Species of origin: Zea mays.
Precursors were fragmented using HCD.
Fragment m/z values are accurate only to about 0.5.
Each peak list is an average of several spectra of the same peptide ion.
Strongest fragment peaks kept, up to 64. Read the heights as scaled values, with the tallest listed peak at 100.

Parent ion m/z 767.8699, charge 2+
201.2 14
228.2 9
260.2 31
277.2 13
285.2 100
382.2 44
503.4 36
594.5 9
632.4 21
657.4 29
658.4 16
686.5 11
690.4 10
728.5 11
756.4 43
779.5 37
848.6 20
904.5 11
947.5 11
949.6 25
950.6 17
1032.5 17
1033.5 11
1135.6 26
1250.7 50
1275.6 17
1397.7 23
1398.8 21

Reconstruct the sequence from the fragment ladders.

The precursor ion at m/z 767.8699 carries charge 2+, so its neutral mass is 1533.725 Da.

y series read C-terminus first; origin at water plus a proton (19.018):
y2 260.2: +241.2 = a gap consistent with K/Q + L/I
y4 503.4: +243.2 = a gap consistent with D + K/Q, or E + N, or G + W, or R + S
y5 632.4: +129.0 = E
y6 779.5: +147.1 = F
y8 949.6: +170.1 = a gap consistent with A + V, or G + L/I
y9 1135.6: +186.0 = W
y10 1250.7: +115.1 = D
y11 1397.7: +147.0 = F
From: last y ion; to: whole peptide (MH+); difference: 137.0 = H

Beginning at a proton (1.007), read the b ions from the N-terminus:
b2 285.2: +284.2 = a gap consistent with F + H, or H + M(+15.99), or K/Q + R
b(n) 657.4: +372.2 = possibly W + W
b(n) 756.4: +99.0 = V
b(n) 1032.5: +276.1 = a gap consistent with E + F, or E + M(+15.99), or L/I + Y
b(n) 1275.6: +243.1 = a gap consistent with D + K/Q, or E + N, or G + W, or R + S
Whole peptide (MH+, less water) minus the last b ion: 241.1 = a gap consistent with K/Q + L/I

Joining the ladders at b 657.4 and y 949.6: 71.3 = A

Together the steps give HFDWAVFE<243.1><241.2>, with each open stretch written as its mass.

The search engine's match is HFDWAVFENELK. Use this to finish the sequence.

NE weighs 243.086, for the gap of 243.1.
LK weighs 241.179, for the gap of 241.2.
Its calculated mass is 1533.725 Da, and the precursor gives 1533.725.

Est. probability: 0.99
What each peak is:
260.2 → y2
503.4 → y4
632.4 → y5
779.5 → y6
949.6 → y8
1135.6 → y9
1250.7 → y10
1397.7 → y11
285.2 → b2
657.4 → b5
756.4 → b6
1032.5 → b8
1275.6 → b10
690.4 → y11-H2O^2
382.2 → b3-H2O
728.5 → a6
658.4 → b5 M+1
950.6 → y8 M+1
1033.5 → b8 M+1
1398.8 → y11 M+1